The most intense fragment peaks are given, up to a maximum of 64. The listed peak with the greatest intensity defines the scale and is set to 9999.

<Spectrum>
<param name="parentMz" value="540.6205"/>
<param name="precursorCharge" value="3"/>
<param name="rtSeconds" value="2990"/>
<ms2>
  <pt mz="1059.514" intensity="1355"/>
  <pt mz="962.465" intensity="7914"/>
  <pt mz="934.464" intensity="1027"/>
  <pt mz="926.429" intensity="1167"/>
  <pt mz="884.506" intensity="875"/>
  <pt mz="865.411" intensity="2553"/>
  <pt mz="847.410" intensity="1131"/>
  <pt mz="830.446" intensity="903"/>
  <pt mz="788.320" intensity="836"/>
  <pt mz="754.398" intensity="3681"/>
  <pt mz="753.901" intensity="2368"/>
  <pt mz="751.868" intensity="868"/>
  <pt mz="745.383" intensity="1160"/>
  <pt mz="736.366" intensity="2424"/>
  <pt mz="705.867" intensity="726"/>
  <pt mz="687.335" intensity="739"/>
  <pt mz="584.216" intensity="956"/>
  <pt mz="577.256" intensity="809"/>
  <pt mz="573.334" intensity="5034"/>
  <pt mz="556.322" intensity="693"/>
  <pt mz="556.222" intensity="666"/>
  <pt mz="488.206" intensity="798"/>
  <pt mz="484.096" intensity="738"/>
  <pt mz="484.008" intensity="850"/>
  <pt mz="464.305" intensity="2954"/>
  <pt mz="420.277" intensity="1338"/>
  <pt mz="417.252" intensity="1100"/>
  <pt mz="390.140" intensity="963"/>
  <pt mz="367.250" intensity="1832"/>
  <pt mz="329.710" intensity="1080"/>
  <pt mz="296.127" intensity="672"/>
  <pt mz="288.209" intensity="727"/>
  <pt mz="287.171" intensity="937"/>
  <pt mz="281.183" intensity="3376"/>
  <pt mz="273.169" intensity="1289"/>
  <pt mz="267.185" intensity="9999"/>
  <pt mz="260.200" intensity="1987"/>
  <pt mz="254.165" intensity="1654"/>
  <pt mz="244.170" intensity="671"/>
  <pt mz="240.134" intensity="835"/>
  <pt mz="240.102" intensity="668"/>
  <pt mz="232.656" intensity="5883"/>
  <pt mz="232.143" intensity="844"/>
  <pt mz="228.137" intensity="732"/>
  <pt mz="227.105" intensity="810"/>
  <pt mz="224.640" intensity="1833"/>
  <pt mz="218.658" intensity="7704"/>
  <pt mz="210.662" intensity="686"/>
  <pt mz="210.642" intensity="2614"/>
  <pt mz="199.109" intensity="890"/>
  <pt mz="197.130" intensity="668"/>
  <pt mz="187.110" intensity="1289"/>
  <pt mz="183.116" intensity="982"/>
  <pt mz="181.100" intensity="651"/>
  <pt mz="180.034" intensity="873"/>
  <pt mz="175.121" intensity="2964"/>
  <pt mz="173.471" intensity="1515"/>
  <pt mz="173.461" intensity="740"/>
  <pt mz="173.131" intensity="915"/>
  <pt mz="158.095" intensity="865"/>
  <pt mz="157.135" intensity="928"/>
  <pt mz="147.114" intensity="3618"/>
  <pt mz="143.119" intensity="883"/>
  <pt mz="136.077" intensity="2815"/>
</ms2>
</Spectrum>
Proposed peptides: {"LPRPPPPEM[Dioxidation]PESLK": "probable, 90%"}
Molecular formula: C72H118N18O22S
Theoretical neutral mass: 1618.8389 Da
Share of listed intensity explained: 49%
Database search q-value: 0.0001
Precursor neutral mass: 1618.840 Da
Peaks accounted for: 962.47 = y8 | 232.66 = b4(2+) | 573.33 = y5 | 754.40 = y13(2+) iso1 | 147.11 = y1 | 281.18 = b5(2+) | 175.12 = b3-H2O(2+) | 464.31 = b4 | 865.41 = y7 | 736.37 = y6 | 753.90 = y13(2+) | 260.20 = y2 | 367.25 = b3 | 254.17 = PR internal | 1059.51 = y9 | 745.38 = y13-NH3(2+) | 329.71 = b6(2+) | 390.14 = PEM[Dioxidation] internal | 287.17 = y5(2+) | 199.11 = PE-CO internal | 884.51 = b8 | 227.11 = PE internal

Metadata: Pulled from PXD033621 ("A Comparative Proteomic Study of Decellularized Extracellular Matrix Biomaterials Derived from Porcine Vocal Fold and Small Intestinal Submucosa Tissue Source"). The sample was taken from Sus scrofa. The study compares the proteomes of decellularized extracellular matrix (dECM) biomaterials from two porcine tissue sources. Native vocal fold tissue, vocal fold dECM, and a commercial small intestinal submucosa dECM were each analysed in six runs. Sample conditions: material: small intestinal submucosa; treatment: decellularized (commercial). Proteins were digested with trypsin. Data acquired on Orbitrap Fusion.